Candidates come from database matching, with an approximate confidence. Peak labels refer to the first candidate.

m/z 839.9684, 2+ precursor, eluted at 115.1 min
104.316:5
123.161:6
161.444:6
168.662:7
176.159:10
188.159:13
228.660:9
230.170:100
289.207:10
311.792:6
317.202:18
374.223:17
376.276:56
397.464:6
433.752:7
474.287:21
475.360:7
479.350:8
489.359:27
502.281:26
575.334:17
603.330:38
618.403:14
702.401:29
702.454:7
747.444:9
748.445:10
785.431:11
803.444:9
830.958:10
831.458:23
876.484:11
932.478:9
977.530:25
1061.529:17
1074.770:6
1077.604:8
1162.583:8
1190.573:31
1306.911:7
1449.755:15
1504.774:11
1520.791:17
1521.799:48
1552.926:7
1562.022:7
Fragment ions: {"y1": 376.276, "y2": 489.359, "y3": 618.403, "y4": 747.444, "y5": 876.484, "y6": 977.530, "b1": 317.202, "b2": 374.223, "b3": 502.281, "b4": 603.330, "b5": 702.401, "b6": 803.444, "b7": 932.478, "b8": 1061.529, "b9": 1190.573, "b6-H2O": 785.431, "a1": 289.207, "a3": 474.287, "a4": 575.334, "a9": 1162.583, "precursor-H2O 2+": 830.958, "precursor-NH3 2+": 831.458, "cleaved tag": 230.170}
Peptide matches:
1. [+229.1629]-SGQTVTEEEIK[+229.1629] | 0.99
Modifications: a TMT 6/10/11-plex tag on the N-terminus and a TMT 6/10/11-plex tag on K11
Formula: C66[13C]8H125N15[15N]2O26
Monoisotopic mass: 1677.9191 Da
Precursor error: +1.9 ppm
Bond coverage: 10 of 10
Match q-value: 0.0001
Protein: Medium-chain acyl-CoA ligase ACSF2, mitochondrial (ACSF2, G1SI37)
Taxon: Oryctolagus cuniculus
Observed mass: 1677.922 Da
Stretches of unproven order: none

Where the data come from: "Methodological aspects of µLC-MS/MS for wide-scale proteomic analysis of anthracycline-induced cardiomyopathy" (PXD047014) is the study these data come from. The sample was taken from Oryctolagus cuniculus. The study tests whether microflow LC-MS/MS can replace nanoflow LC-MS/MS for deep TMT-based proteomics, applied to rabbit left ventricular myocardium from severe daunorubicin-induced cardiomyopathy. Three daunorubicin-treated and three saline control rabbits were TMT-labelled, pooled, and analysed after 1D or 2D (high-pH fractionation) separation. LV myocardium lysed in SDC/urea, TCEP/MMTS, acetone precipitation, Lys-C/trypsin digestion, TMT 10-plex labelling and pooling, high-pH reversed-phase fractionation, microflow (HALO C18, 1 mm) or nanoflow LC on Q Exactive Plus, positive mode MS2. The sample: strain: New Zealand White; material: left ventricular myocardium; tmt channels: daunorubicin-treated and saline control, 3 animals each. Protease for the digest: trypsin. How were the ions fragmented? By HCD.